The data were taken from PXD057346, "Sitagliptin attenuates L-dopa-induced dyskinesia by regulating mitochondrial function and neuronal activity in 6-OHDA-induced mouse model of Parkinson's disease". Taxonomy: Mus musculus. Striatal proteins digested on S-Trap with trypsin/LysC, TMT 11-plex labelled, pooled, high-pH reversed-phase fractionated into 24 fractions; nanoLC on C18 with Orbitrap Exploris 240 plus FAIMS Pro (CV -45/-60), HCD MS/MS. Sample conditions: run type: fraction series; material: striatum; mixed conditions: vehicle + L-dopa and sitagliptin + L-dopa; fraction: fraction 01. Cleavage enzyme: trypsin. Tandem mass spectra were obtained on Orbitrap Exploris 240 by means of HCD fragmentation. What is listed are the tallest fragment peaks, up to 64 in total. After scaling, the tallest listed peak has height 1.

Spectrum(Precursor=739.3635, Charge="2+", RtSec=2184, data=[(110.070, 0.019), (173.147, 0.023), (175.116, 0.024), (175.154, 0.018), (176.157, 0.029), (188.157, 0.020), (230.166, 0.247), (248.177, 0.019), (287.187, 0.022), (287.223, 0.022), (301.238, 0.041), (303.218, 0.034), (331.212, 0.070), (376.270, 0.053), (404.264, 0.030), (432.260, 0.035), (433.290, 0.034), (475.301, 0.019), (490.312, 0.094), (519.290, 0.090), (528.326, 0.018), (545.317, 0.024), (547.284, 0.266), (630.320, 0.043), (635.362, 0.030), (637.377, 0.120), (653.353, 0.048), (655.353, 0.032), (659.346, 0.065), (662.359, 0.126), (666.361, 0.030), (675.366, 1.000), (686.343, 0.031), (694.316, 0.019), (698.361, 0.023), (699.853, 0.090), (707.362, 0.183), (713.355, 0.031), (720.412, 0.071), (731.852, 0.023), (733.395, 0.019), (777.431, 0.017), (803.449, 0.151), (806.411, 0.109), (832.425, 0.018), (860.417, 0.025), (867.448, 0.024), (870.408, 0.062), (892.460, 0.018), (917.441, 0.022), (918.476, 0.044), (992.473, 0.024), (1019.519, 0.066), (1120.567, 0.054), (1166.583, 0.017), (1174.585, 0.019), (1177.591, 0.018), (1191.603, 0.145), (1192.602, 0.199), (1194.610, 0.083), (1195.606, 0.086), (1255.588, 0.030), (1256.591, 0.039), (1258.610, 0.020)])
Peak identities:
* 376.270 = y1
* 433.290 = y2
* 490.312 = y3
* 637.377 = y4
* 331.212 = b1
* 432.260 = b2
* 547.284 = b3
* 694.316 = b4
* 720.412 = y5-CH4SO
* 867.448 = y6-CH4SO
* 630.320 = b4-CH4SO
* 303.218 = a1
* 404.264 = a2
* 519.290 = a3
* 707.362 = p-CH4SO²⁺
* 230.166 = intact tag
Likeliest peptide: [TMT6plex]-TTDM[Oxidation]M[Oxidation]FGGK[TMT6plex] - 0.99
Modified residues: a TMT 6/10/11-plex tag on the N-terminus, oxidation on M4, oxidation on M5 and a TMT 6/10/11-plex tag on K9 | Formula: C57[13C]8H106N12[15N]2O20S2 | Mass error: -15.8 ppm | Protein match: Putative adenosylhomocysteinase 3 (Ahcyl2, Q68FL4) | Precursor neutral mass: 1476.712 Da | Order not shown by the fragments: none